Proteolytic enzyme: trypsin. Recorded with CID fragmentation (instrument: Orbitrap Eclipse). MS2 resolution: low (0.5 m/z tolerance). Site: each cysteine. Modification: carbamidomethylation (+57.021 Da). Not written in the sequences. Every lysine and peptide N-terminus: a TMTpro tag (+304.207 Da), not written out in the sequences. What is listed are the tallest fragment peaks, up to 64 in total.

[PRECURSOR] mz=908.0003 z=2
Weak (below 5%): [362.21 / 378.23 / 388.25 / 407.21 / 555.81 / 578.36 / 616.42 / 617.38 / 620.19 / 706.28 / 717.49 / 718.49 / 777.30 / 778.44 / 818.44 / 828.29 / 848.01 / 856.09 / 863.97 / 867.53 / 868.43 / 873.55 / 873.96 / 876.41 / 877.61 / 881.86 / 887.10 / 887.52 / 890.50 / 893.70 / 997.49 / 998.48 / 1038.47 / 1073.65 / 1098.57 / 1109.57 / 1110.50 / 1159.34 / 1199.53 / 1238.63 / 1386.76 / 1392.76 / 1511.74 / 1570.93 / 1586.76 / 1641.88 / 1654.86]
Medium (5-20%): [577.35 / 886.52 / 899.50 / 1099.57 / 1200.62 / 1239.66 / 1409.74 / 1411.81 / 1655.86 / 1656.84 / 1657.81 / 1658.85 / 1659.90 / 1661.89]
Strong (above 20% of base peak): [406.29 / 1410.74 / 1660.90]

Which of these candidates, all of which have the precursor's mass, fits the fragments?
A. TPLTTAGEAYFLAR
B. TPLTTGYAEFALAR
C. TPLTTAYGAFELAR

Answer: B
Matches among the b and y ions: 8 for A, 14 for B and 10 for C.

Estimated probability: 99%
Ions assigned:
ion	m/z
y5	577.35
y6	706.28
y9	997.49
y13	1409.74
b1	406.29
b4	717.49
b5	818.44
b8	1109.57
b9	1238.63
y13-NH3	1392.76
a1	378.23
b1 isotope	407.21